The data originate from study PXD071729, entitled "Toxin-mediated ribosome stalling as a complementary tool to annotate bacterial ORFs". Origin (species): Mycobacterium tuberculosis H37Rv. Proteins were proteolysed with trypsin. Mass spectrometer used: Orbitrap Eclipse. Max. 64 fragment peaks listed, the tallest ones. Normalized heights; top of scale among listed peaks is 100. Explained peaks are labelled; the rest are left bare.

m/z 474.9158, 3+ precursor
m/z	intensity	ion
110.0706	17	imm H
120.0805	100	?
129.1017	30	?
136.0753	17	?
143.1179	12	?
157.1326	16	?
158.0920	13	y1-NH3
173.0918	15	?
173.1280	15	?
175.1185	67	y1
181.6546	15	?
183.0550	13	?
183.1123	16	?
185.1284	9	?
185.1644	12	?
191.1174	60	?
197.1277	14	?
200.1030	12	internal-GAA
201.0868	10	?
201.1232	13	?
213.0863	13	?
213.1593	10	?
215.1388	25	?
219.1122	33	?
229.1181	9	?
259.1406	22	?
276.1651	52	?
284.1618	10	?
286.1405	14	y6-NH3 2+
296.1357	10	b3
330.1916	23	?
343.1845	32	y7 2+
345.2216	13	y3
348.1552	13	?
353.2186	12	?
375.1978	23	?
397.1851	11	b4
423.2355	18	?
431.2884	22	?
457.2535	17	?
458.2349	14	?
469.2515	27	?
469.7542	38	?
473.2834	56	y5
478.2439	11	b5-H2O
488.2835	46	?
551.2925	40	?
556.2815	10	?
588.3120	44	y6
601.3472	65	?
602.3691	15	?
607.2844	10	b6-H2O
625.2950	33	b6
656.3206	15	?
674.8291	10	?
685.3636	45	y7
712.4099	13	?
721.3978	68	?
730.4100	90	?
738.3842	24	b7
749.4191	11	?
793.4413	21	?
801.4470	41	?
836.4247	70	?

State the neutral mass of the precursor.
The neutral mass is 1421.726 Da, from (m/z − 1.00728) × 3.

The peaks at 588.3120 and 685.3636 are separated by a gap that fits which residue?
The observed gap, 97.0516, agrees with the residue mass of proline (P), 97.0528.

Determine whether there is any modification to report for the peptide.
None to report.

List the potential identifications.
SAHTVELPDGAAVR
Estimated probability: 0.99
Likely co-fragmented peptide: LDGLQFTR/2 at m/z 475.26, with 229.1181 [b2] | 276.1651 [y2] | 423.2355 [y3] | 551.2925 [y4] | 721.3978 [y6] | 836.4247 [y7]